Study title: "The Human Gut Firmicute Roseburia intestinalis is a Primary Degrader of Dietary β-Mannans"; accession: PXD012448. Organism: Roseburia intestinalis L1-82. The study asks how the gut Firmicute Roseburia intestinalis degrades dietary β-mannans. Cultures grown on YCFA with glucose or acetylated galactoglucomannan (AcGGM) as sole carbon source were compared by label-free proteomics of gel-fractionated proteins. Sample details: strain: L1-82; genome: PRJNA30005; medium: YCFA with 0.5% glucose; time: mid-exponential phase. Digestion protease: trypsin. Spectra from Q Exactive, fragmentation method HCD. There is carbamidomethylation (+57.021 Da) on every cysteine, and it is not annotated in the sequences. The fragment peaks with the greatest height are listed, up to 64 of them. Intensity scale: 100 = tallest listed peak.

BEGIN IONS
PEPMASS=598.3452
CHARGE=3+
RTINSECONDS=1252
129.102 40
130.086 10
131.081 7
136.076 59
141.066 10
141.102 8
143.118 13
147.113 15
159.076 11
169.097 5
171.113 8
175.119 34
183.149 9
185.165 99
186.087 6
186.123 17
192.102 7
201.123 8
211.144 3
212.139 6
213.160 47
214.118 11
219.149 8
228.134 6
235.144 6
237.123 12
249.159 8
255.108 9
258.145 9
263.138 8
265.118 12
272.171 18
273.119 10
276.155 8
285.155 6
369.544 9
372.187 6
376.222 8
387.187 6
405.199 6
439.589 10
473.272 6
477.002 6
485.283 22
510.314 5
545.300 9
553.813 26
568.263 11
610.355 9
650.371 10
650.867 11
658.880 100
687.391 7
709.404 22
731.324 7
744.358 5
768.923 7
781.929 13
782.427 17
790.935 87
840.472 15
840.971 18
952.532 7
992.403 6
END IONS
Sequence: IVYTPLHGTGNIPVRR
Probability correct: 50%
Also possible: IVYTPLHGTGNLPVRR, probability 50%
The sequence fits with Ile and with Leu.
Observed mass: 1792.014 Da
Matched peaks for the leading candidate: 175.12 (y1); 485.28 (y9++); 553.81 (y10++); 610.36 (y11++); 658.88 (y12++); 709.40 (y13++); 473.27 (y13+++); 790.94 (y14++); 840.47 (y15++); 213.16 (b2); 376.22 (b3); 510.31 (y4-NH3); 952.53 (y9-NH3); 545.30 (y10-NH3++); 650.37 (y12-NH3++); 781.93 (y14-H2O++); 782.43 (y14-NH3++); 185.17 (a2); 183.15 (PL-CO internal); 211.14 (PL internal); 228.13 (NI internal); 235.14 (VY-CO internal); 237.12 (YT-CO internal); 263.14 (VY internal); 265.12 (YT internal); 285.16 (GNI internal); 136.08 (immonium Y); 650.87 (y12-NH3++ isotope); 840.97 (y15++ isotope)
Probable second peptide in the scan: GTNVAVGAENM[Oxidation]YYEEK (3+, m/z 597.60): 147.11 (y1); 159.08 (b2); 273.12 (b3); 276.16 (y2); 372.19 (b4); 405.20 (y3); 568.26 (y4); 731.32 (y5); 992.40 (y7)